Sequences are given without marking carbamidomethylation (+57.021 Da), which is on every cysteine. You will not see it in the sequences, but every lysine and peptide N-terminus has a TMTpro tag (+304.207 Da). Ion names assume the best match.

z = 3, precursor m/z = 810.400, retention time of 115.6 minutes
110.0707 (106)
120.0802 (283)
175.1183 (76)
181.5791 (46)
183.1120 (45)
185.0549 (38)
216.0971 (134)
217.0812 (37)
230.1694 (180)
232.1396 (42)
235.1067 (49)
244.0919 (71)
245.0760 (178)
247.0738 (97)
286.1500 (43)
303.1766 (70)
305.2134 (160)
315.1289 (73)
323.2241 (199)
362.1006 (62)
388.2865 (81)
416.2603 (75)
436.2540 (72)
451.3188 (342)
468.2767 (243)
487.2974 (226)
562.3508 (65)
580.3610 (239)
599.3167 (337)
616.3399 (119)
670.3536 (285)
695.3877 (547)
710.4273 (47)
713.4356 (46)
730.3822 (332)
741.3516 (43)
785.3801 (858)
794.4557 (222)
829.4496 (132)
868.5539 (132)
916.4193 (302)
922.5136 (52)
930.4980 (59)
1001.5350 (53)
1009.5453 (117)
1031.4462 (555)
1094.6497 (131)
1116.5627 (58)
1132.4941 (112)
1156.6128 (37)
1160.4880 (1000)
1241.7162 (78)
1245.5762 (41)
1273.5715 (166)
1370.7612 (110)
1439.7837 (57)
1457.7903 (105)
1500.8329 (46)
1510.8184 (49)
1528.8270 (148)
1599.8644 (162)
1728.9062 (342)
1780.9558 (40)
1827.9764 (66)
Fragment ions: 120.08 immonium F; 216.10 int(SQ); 217.08 int(DE-CO); 235.11 int(FS); 245.08 int(DE); 247.07 int(DM); 305.21 tag ion; 362.10 int(DMD); 451.32 y1+; 468.28 b1+; 562.35 y2-H2O+; 580.36 y2+; 599.32 b2+; 670.35 b3+; 695.39 y3+; 785.38 b4+; 794.46 y4+; 916.42 b5+; 922.51 y5+; 1009.55 y6+; 1031.45 b6+; 1132.49 a7+; 1156.61 y7+; 1160.49 b7+; 1245.58 a8+; 1273.57 b8+
Peptide candidates:
  YMADMDELFSQVDEK | 0.99
PTMs: only the fixed ones
Chemical formula: C94[13C]14H167N19[15N]4O35S2
Share of listed intensity explained: 63%
Cleavages seen: 14 of 14
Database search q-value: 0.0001
From protein: E3 ubiquitin-protein ligase CHIP (Stub1, Q9WUD1)
Residues: 208-222
Observed mass: 2428.178 Da
Order taken from the database: none

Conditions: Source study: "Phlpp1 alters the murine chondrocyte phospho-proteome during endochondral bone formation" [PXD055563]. Biological source: Mus musculus. Sample details: material: chondrocytes; extract: total protein (unenriched); fraction: 11. Protein digestion was performed with trypsin. The instrument used was Orbitrap Fusion Lumos.